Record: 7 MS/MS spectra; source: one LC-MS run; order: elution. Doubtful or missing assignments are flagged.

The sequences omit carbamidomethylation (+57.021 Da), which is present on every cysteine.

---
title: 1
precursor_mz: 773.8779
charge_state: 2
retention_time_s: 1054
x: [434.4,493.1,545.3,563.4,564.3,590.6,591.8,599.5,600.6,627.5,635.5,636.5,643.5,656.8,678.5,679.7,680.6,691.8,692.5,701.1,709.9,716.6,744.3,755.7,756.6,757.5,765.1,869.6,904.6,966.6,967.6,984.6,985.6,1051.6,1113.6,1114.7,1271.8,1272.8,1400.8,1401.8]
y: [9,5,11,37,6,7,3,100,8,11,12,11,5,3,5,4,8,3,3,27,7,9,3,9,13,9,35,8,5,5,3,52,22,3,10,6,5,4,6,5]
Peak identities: 434.4 -> y4+ | 563.4 -> y5+ +Q(+0.98) | 678.5 -> y6+ +D | 904.6 -> y8+ +IL | 599.5 -> y10++ +HR | 643.5 -> b5+ | 756.6 -> b6+ +I | 869.6 -> b7+ +L | 984.6 -> b8+ +D | 1113.6 -> b9+ +Q(+0.98) | 1271.8 -> b11+ +SA | 1400.8 -> b12+ +E | 701.1 -> b12++ | 545.3 -> y5-H2O+ | 590.6 -> y10-H2O++ | 966.6 -> b8-H2O+ | 627.5 -> b11-H2O++ | 765.1 -> precursor-H2O++ | 564.3 -> y5+ 13C | 985.6 -> b8+ 13C | 1114.7 -> b9+ 13C | 1272.8 -> b11+ 13C | 1401.8 -> b12+ 13C
Best candidate: AYDHRILDQ(+0.98)SAEK
Estimated confidence: very strong, 99%
Bond coverage: 8 of 12; Protein match: Small ribosomal subunit protein uS10 (rpsJ, P21471); Residues whose order the peaks leave open: A1-D3, H4-R5, S10-A11

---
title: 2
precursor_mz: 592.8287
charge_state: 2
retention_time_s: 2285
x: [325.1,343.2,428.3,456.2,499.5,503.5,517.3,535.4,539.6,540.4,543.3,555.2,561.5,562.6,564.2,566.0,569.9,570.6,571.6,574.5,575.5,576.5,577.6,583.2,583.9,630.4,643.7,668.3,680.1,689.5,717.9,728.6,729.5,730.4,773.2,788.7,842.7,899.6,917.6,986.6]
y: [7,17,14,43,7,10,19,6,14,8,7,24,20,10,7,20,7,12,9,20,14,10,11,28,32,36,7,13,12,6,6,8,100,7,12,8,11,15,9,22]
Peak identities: 517.3 -> y5+ | 630.4 -> y6+ +L | 729.5 -> y7+ +V | 899.6 -> y9+ +GI | 986.6 -> y10+ +S | 343.2 -> b4+ | 456.2 -> b5+ +I | 555.2 -> b6+ +V | 668.3 -> b7+ +L | 325.1 -> b4-H2O+ | 428.3 -> a5+ | 583.9 -> precursor-H2O++ | 730.4 -> y7+ 13C
Best candidate: (+26.02)-TASGIVLPDSAK
Estimated confidence: strong, 90%
Bond coverage: 6 of 11; Protein match: Co-chaperonin GroES (groES, P28599); Residues whose order the peaks leave open: T1-A2, P8-K12

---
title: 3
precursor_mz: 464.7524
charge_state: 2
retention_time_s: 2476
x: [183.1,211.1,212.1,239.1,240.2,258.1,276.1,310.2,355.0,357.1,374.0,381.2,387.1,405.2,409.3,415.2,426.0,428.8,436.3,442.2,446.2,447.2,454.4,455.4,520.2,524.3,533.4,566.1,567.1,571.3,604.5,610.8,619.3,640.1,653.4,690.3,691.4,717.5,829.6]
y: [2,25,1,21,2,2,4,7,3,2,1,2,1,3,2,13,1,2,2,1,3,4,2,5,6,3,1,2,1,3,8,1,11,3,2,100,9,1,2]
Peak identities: no assignments
Best candidate: unknown

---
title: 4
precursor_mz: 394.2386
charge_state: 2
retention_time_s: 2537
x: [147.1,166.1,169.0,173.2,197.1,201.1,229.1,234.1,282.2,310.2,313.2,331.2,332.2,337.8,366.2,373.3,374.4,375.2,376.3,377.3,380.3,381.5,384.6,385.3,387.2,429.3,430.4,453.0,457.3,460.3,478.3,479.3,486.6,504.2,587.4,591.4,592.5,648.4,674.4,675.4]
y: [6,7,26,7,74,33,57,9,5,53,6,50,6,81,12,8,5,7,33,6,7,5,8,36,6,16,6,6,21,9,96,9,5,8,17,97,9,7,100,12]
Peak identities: 147.1 -> y1+ +K | 234.1 -> y2+ +S | 331.2 -> y3+ +P | 478.3 -> y4+ +F | 591.4 -> y5+ +L | 648.4 -> y6+ +G | 197.1 -> b2+ +(+26.02)-LG | 310.2 -> b3+ +L | 457.3 -> b4+ +F | 313.2 -> y3-H2O+ | 460.3 -> y4-H2O+ | 169.0 -> a2+ | 282.2 -> a3+ | 429.3 -> a4+ | 385.3 -> precursor-H2O++ | 479.3 -> y4+ 13C | 592.5 -> y5+ 13C
Best candidate: (+26.02)-LGLFPSK
Estimated confidence: moderate, 65%

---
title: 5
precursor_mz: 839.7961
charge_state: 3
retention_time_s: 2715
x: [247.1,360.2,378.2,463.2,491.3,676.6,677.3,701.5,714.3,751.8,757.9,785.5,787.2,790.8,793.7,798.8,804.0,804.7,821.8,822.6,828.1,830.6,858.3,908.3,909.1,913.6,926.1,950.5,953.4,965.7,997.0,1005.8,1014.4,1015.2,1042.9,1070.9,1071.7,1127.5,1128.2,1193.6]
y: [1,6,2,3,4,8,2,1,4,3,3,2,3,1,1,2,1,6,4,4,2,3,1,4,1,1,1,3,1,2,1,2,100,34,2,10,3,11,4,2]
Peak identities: 757.9 -> y14++ | 908.3 -> y18++ | 965.7 -> y19++ +N(+0.98) | 1014.4 -> y20++ +P | 676.6 -> y20+++ | 1070.9 -> y21++ +L | 1127.5 -> y22++ +L | 378.2 -> b3+ +YTL | 491.3 -> b4+ +L | 360.2 -> b3-H2O+
Best candidate: YTLLPN(+0.98)TAGASTAEEAVRIARLAK
Estimated confidence: very weak, 30%

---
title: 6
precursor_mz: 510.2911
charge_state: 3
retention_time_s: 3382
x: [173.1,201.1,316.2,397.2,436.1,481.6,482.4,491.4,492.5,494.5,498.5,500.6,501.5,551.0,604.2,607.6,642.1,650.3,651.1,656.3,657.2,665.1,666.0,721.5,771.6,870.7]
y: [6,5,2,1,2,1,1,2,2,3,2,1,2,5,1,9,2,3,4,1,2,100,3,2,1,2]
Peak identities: 494.5 -> y8++ | 551.0 -> y9++ +L | 607.6 -> y10++ +L | 665.1 -> y11++ +D | 201.1 -> b2+ +SL | 173.1 -> a2+
Best candidate: SLDLLEEAIERIK
Estimated confidence: strong, 90%
Bond coverage: 4 of 12; Protein match: Aspartate aminotransferase (aspB, P53001); Termini: one end was not made by the enzyme; Residues whose order the peaks leave open: S1-L2, E6-K13

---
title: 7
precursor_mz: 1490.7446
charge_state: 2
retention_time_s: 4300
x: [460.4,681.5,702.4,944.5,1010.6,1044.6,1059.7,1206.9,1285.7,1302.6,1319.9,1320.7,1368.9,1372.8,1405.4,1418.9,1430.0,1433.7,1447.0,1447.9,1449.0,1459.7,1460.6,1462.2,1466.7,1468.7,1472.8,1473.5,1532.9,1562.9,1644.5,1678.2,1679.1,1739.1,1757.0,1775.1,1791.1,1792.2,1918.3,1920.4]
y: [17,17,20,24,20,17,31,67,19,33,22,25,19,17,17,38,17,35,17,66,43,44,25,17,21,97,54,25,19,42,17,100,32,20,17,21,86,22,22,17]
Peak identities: 460.4 -> y4+ | 702.4 -> y6+ +LE | 944.5 -> y8+ +EL | 1059.7 -> y9+ +D | 1206.9 -> y10+ +F | 1319.9 -> y11+ +I | 1447.9 -> y12+ +Q | 1562.9 -> y13+ +D | 1678.2 -> y14+ +D | 1791.1 -> y15+ +I | 1433.7 -> y24++ | 1302.6 -> b11+ | 1532.9 -> b13+ +DD | 681.5 -> b6-H2O+ | 1044.6 -> b9-NH3+ | 1285.7 -> b11-NH3+ | 1757.0 -> b15-NH3+ | 1449.0 -> y12+ 13C | 1679.1 -> y14+ 13C | 1792.2 -> y15+ 13C
Best candidate: NTLQNQFQSQIDDQIFDELLELAEK isolated at M+1
Estimated confidence: moderate, 75%

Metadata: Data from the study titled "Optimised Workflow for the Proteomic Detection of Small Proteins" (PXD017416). Organism(s): Bacillus subtilis subsp. subtilis str. 168. Sample conditions: strain: 168 trp+; material: cells (intracellular proteins); extract: Lys-C digest; method: LTQ Orbitrap Elite, CID. MS/MS fragmentation: CID. Fragment m/z values are accurate only to about 0.5.